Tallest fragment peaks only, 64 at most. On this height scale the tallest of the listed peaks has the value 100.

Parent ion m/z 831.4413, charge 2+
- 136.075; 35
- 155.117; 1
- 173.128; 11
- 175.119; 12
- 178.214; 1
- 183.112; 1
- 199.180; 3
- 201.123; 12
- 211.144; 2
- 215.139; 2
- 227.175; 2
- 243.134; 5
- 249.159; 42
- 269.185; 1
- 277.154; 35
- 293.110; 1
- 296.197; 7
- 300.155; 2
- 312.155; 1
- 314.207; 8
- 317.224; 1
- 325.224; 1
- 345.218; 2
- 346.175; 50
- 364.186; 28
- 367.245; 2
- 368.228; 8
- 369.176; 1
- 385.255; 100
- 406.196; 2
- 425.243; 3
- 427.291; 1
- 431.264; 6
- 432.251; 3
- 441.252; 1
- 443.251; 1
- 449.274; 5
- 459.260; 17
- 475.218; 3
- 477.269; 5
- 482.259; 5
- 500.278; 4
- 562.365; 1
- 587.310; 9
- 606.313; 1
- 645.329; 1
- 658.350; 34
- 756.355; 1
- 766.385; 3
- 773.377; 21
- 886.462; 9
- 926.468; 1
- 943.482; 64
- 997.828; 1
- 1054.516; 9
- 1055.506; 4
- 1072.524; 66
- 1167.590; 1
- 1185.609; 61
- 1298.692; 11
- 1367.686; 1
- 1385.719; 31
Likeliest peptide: YLSIIEGLDASDPLR (99%)
Modifications: none
Formula: C74H120N18O25
Monoisotopic mass: 1660.8672 Da
Precursor mass error: +0.5 ppm
Intensity explained: 94%
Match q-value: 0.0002
Measured neutral mass: 1660.868 Da
Order not shown by the fragments: Y1-L2, P13-L14
Fragment ions:
| m/z | ion |
|---|---|
| 136.075 | immonium Y |
| 173.128 | internal LS-28 |
| 175.119 | y1 |
| 183.112 | internal LS-18 |
| 199.180 | internal II-28 |
| 201.123 | internal LS |
| 211.144 | internal PL |
| 215.139 | internal IE-28 |
| 227.175 | internal II |
| 243.134 | internal IE |
| 249.159 | a2 |
| 277.154 | b2 |
| 296.197 | internal LSI-18 |
| 300.155 | internal IEG |
| 314.207 | internal LSI |
| 346.175 | b3-18 |
| 364.186 | b3 |
| 367.245 | y3-18 |
| 368.228 | y3-17 |
| 385.255 | y3 |
| 427.291 | internal LSII |
| 443.251 | internal SIIE |
| 449.274 | a4 |
| 459.260 | b4-18 |
| 477.269 | b4 |
| 500.278 | y4 |
| 587.310 | y5 |
| 658.350 | y6 |
| 756.355 | y7-17 |
| 773.377 | y7 |
| 886.462 | y8 |
| 943.482 | y9 |
| 1054.516 | y10-18 |
| 1055.506 | y10-17 |
| 1072.524 | y10 |
| 1167.590 | y11-18 |
| 1185.609 | y11 |
| 1298.692 | y12 |
| 1385.719 | y13 |

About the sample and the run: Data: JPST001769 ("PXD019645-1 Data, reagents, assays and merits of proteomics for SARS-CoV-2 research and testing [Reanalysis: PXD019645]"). Proteins were digested with trypsin. Source instrument: Orbitrap Fusion Lumos.